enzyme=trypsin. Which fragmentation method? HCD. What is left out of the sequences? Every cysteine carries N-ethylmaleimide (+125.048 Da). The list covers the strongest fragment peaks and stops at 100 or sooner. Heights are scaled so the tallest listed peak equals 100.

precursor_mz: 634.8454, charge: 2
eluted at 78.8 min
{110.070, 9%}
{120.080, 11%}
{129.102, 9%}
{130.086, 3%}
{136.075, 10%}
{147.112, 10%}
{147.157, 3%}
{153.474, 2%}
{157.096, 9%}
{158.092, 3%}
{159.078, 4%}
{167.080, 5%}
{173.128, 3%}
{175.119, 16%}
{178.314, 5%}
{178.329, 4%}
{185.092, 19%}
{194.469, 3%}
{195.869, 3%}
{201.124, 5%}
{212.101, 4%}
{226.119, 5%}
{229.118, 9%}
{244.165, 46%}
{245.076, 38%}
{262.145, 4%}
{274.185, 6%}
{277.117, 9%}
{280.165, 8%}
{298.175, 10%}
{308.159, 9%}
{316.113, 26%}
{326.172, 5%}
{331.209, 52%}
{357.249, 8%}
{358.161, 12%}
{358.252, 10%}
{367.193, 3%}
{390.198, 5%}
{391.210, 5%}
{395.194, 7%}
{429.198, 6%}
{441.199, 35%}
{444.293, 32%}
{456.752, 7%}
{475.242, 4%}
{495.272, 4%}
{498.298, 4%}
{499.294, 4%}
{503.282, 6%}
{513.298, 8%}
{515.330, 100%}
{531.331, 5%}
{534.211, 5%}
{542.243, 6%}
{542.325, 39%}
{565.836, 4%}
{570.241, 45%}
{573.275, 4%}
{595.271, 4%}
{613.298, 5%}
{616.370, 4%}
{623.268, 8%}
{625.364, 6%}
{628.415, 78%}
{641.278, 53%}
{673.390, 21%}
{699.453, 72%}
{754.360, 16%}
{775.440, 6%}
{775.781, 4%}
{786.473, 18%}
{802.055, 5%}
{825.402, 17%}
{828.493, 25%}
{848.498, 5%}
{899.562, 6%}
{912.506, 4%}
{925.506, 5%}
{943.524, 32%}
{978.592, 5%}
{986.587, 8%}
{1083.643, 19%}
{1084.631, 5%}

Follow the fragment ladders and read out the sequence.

The precursor is at m/z 634.8454, its charge is 2+, and its neutral mass is 1267.676 Da.

y ladder (C-terminus first), start = water + proton (19.018):
y1 175.119: +156.101 = R
y2 274.185: +99.066 = V
y3 331.209: +57.024 = G
y4 444.293: +113.084 = L/I
y5 515.330: +71.037 = A
y6 628.415: +113.085 = L/I
y7 699.453: +71.038 = A
y8 828.493: +129.040 = E
y9 943.524: +115.031 = D
From the final y ion to the full peptide (MH+): 325.16 = residues not identified by this step

b-ion ladder, read starting at the N-terminus, from a single proton (1.007):
b 326.172: +325.165 = residues not identified by this step
b 441.199: +115.027 = D
b 570.241: +129.042 = E
b 641.278: +71.037 = A
b 754.360: +113.082 = L/I
b 825.402: +71.042 = A

Combined: [gap 325.165]DEALALGVR. These steps give only the mass of each gap. L is written for L/I.

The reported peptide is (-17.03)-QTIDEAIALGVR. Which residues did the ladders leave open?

(-17.03)-QTI accounts for the 325.165 gap (calc. 325.164).
Its calculated mass is 1267.677 Da, and the precursor gives 1267.676.

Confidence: 99%
Fragment annotation: 129.102 internal GV-CO; 157.096 internal GV; 158.092 y(1)-NH3; 175.119 y(1); 185.092 a(2); 201.124 internal ID-CO; 229.118 internal ID; 245.076 internal DE; 274.185 y(2); 298.175 a(3); 308.159 b(3)-H2O; 316.113 internal DEA; 326.172 b(3); 331.209 y(3); 358.161 internal IDE; 429.198 internal IDEA; 441.199 b(4); 444.293 y(4); 498.298 y(5)-NH3; 515.330 y(5); 542.243 a(5); 570.241 b(5); 623.268 b(6)-H2O; 628.415 y(6); 641.278 b(6); 699.453 y(7); 754.360 b(7); 825.402 b(8); 828.493 y(8); 925.506 y(9)-H2O; 943.524 y(9)